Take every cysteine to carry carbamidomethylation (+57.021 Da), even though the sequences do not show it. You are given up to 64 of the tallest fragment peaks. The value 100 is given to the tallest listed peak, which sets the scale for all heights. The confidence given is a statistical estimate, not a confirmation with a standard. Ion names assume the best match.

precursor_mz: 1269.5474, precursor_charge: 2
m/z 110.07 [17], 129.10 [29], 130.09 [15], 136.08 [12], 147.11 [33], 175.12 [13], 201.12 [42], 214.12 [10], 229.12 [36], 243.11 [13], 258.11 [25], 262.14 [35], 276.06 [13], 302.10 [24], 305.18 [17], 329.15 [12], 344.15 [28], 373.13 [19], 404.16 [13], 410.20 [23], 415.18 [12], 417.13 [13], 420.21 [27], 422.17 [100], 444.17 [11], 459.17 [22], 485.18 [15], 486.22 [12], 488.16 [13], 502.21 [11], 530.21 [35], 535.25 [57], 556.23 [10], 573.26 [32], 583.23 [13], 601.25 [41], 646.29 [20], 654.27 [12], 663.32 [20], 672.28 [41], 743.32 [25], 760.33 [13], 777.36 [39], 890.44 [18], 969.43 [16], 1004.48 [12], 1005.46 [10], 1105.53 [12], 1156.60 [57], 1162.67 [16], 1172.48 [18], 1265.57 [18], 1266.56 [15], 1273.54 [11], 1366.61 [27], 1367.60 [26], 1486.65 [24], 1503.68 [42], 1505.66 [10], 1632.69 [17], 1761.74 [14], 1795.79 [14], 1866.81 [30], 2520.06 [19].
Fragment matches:
mz,ion
422.17,y3
535.25,y4
201.12,a2
1503.68,y12
672.28,b7
601.25,b6
777.36,y6
229.12,b2
262.14,y2
530.21,b5
147.11,y1
1866.81,y15
129.10,y1-H2O
344.15,b3
1366.61,y11
258.11,int DAA
743.32,b8
302.10,int DDA
1486.65,y12-NH3
459.17,b4
646.29,y5-NH3
663.32,y5
373.13,int DDAA
1172.48,b11
1265.57,y10
890.44,y7
110.07,imm. H
969.43,y16 2+
130.09,y1-NH3
1761.74,b16
1795.79,y14
276.06,int CD
760.33,y6-NH3
404.16,y3-H2O
243.11,int NQ
583.23,b6-H2O
329.15,int DAAA
415.18,int LDDA
654.27,b7-H2O
136.08,imm. Y
1004.48,y8
1105.53,y9
1273.54,b12
502.21,a5
214.12,int AAA
ID: DLDDAAAAYEHTCTNLNQLCDK (very strong, 99%)
PTMs: only the fixed ones; Error: +0.1 ppm; Matched intensity: 75%; Cleavages seen: 19 of 21; Order taken from the database: D1-L2, Y9-E10

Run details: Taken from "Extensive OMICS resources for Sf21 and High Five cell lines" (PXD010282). Species listed for the study: Spodoptera frugiperda and Trichoplusia ni. Experimental condition: strain: Sf21; material: cells; extract: tryptic peptides, high pH reversed-phase prefractionated; method: MaxQuant Andromeda peak list, HCD FTMS. For digestion, trypsin was used. Fragment peaks have been charge-reduced to 1+ wherever their charge could be determined.